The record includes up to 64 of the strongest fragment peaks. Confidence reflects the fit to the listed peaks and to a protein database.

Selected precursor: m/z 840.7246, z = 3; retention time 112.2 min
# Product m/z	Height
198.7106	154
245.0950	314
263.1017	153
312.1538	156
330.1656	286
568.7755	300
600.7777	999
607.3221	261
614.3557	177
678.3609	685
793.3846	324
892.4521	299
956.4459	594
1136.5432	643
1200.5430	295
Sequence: LTDLGESTFLNEPM[Oxidation]YDAATM[Oxidation]LR (highly likely, 90%)
PTMs: oxidation on M14 and oxidation on M20
Calculated monoisotopic mass: 2519.1560 Da
Precursor error: -1.6 ppm
Share of listed intensity explained: 91%
Source protein: glutamate synthase (ferredoxin) (CHLRE_12g514050v5, A0A2K3D3L7)
Position in protein: 535-556
Residues the ladder does not order: L1-D3, L4-E12, P13-M14, A18-R22
Interpreted peaks: 607.3221 [y5]; 678.3609 [y6]; 793.3846 [y7]; 956.4459 [y8]; 1200.5430 [y10]; 600.7777 [y10++]; 330.1656 [b3]; 892.4521 [y8-CH4SO]; 1136.5432 [y10-CH4SO]; 568.7755 [y10-CH4SO++]; 312.1538 [b3-H2O]; 245.0950 [internal PM[Oxidation]]

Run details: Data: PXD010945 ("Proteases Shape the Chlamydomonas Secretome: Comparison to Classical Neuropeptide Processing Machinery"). Species: Chlamydomonas reinhardtii. Soluble secretome of mating Chlamydomonas reinhardtii gametes (plus and minus mixed) was analysed to find proteases and cleaved extracellular matrix proteins such as pherophorins. Proteins were fractionated by SDS-PAGE gel slices and identified by LC-MS/MS. Runs are replicate secretome preparations without a comparison between conditions. Experimental condition: material: soluble secretome of mating gametes; extract: SDS-PAGE gel slice, tryptic digest. Proteolysis: trypsin. Spectra were acquired on Orbitrap Fusion.